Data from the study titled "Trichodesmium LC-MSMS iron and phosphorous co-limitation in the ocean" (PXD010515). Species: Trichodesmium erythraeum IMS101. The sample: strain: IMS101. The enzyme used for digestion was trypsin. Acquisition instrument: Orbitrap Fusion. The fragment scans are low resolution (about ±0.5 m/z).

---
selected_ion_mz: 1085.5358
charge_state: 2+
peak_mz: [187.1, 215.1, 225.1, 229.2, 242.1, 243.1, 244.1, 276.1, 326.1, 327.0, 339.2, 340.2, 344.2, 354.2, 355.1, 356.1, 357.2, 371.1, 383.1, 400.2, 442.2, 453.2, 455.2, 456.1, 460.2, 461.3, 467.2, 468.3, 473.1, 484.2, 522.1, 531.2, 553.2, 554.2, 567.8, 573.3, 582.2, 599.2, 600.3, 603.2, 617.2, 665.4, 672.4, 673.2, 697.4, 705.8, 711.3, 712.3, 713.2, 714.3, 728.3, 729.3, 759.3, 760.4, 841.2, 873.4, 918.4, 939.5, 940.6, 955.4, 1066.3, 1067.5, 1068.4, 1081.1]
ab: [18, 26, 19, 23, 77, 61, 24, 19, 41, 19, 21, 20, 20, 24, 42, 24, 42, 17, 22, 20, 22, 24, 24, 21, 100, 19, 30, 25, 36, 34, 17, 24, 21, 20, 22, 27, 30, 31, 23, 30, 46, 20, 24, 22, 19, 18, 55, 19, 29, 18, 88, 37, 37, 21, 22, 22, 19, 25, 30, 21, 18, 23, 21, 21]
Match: LQLELDC(cam)TIPNNC(cam)NQPIK
Estimated confidence: 0.90
Modifications: carbamidomethylation on C7 and carbamidomethylation on C13 | Chemical formula: C91H152N26O31S2 | Mass error: +0.6 ppm | Intensity explained: 26% | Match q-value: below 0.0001 | Protein match: Protein-export membrane protein SecF (secF, Q10UU5) | Precursor neutral mass: 2169.057 Da
Marked peaks:
b(2)-NH3+: 225.1
b(2)+: 242.1
y(3)-H2O+: 339.2
b(3)+: 355.1
y(3)+: 357.2
y(4)-H2O+ or b(4)-NH3+: 467.2
b(4)+: 484.2
y(5)-NH3+: 582.2
y(5)+: 599.2
b(6)+: 712.3
y(6)+: 759.3
y(6)+ M+1: 760.4
y(7)+: 873.4
b(8)-H2O+: 955.4
y(9)-NH3+: 1067.5